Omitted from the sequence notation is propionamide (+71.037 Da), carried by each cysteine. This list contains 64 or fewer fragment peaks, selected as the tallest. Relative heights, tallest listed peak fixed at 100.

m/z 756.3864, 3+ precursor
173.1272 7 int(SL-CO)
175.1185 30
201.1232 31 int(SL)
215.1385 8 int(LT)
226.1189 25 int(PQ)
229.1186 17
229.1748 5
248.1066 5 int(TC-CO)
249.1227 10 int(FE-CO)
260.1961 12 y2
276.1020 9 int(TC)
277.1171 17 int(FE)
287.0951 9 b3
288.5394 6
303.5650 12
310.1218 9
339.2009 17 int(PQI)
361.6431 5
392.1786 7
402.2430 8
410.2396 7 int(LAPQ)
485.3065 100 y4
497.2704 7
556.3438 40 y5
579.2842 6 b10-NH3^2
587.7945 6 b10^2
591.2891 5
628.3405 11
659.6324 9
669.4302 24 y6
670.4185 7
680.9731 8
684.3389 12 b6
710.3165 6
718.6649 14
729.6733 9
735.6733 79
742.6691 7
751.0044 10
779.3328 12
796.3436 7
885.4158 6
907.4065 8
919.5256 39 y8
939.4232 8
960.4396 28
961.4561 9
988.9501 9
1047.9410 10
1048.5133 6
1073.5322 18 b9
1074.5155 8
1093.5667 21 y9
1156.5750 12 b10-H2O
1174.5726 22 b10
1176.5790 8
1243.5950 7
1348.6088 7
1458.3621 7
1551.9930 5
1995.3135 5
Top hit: GNDQIRFELTCYSLAPQIK (99%)
Modifications: only the fixed ones
Molecular formula: C100H159N27O31S
Theoretical neutral mass: 2266.1416 Da
Error: -1.9 ppm
Backbone bonds with an ion: 9 of 18
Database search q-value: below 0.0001
Protein match: Argininosuccinate synthase (ASS1, P14568)
Protein positions: 122-140
Organism: Bos taurus
Precursor neutral mass: 2266.137 Da

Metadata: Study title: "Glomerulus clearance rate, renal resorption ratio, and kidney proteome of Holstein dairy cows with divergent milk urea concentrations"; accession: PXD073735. organism=Bos taurus. Recorded for this sample: strain: German Holstein; material: kidney cortex and medulla; medium: total mixed ration, 15% crude protein. The proteins had been digested by trypsin. MS/MS acquired on Q Exactive HF.